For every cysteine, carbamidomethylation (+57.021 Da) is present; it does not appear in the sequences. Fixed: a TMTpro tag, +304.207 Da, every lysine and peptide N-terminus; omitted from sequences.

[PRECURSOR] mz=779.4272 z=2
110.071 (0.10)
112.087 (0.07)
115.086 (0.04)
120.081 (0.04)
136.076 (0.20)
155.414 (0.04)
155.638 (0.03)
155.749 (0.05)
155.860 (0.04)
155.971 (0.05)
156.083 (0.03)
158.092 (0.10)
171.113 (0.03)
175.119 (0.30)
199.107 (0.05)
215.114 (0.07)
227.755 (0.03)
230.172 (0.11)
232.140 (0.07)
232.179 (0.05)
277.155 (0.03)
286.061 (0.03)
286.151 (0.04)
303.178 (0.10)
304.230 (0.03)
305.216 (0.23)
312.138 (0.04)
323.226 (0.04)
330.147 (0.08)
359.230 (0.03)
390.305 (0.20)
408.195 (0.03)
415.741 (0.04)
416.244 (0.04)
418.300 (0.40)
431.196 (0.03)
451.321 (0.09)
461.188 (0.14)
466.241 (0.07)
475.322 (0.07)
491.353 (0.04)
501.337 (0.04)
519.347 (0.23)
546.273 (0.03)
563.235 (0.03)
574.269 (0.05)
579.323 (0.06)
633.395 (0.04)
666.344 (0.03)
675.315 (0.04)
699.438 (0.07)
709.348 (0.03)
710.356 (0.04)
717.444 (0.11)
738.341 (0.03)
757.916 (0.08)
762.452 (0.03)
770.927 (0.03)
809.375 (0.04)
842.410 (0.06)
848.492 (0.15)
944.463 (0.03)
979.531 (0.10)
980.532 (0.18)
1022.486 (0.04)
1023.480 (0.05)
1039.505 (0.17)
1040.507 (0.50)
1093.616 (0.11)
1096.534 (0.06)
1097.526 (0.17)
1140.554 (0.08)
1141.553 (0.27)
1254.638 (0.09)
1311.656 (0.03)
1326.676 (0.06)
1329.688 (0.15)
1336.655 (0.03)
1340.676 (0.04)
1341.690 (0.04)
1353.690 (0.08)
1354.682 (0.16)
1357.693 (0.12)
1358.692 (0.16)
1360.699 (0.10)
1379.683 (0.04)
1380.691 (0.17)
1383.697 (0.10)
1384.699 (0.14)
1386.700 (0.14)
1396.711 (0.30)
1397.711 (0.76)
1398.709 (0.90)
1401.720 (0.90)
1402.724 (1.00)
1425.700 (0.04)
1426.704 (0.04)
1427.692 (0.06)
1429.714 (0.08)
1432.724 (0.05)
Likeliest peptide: LTPTMMLYAGR
Confidence: 99%
Mods: only the fixed ones | Formula: C63[13C]7H117N15[15N]2O18S2 | Cleavages seen: 9 of 10 | Protein match: Branched-chain alpha-ketoacid dehydrogenase kinase (BCKDK, O14874) | Protein positions: 70-80 | Observed mass: 1556.840 Da
Fragment ions:
* 112.087 = imm(R-NH3)
* 136.076 = imm(Y)
* 158.092 = y1-NH3
* 175.119 = y1
* 215.114 = y2-NH3
* 232.140 = y2
* 286.151 = y3-NH3
* 303.178 = y3
* 305.216 = tag ion
* 312.138 = int(PTM-H2O)
* 330.147 = int(PTM)
* 390.305 = a1
* 408.195 = int(MLY)
* 418.300 = b1
* 431.196 = int(TPTM)
* 461.188 = int(PTMM)
* 466.241 = y4
* 491.353 = a2
* 501.337 = b2-H2O
* 519.347 = b2
* 574.269 = int(PTMML)
* 579.323 = y5
* 699.438 = b4-H2O
* 710.356 = y6
* 717.444 = b4
* 848.492 = b5
* 979.531 = b6
* 1022.486 = y9-NH3
* 1039.505 = y9
* 1140.554 = y10

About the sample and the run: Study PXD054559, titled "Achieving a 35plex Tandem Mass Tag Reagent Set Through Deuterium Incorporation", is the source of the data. Biological source: Homo sapiens. The sample: material: cells. Digest: trypsin. Tandem mass spectra were obtained by HCD.